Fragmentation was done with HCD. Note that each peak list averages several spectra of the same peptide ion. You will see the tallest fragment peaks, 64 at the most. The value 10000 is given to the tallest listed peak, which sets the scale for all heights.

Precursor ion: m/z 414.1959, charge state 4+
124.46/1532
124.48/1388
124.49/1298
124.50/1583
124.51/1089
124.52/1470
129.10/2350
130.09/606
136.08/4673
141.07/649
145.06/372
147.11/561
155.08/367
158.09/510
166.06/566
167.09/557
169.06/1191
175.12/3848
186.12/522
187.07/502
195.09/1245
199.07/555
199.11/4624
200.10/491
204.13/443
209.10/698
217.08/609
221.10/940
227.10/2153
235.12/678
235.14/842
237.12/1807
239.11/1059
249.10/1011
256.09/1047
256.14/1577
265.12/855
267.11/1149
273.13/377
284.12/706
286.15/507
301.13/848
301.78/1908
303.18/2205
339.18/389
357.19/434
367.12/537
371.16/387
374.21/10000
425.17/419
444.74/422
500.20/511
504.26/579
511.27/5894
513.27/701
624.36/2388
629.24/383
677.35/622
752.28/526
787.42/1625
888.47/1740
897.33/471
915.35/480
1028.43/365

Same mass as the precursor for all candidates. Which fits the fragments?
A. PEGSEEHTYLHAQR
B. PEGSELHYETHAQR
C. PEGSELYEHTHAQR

Option: A; peptide: PEGSEEHTYLHAQR.

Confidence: 99%
Peak labels: immonium Y (136.08) | internal GS (145.06) | y1-17 (158.09) | internal EG-18 (169.06) | y1 (175.12) | internal EG (187.07) | internal SE-18 (199.07) | a2 (199.11) | internal AQ (200.10) | internal HA (209.10) | internal SE (217.08) | internal HT-18 (221.10) | b2 (227.10) | internal TY-28 (237.12) | internal HT (239.11) | internal EH-18 (249.10) | y4^2 (256.14) | internal TY (265.12) | internal EH (267.11) | b3 (284.12) | y2-17 (286.15) | y2 (303.18) | y3-17 (357.19) | b4 (371.16) | y3 (374.21) | b8-18^2 (425.17) | y7^2 (444.74) | b5 (500.20) | y8-18^2 (504.26) | y4 (511.27) | y8^2 (513.27) | y5 (624.36) | b6 (629.24) | y6 (787.42) | y7 (888.47)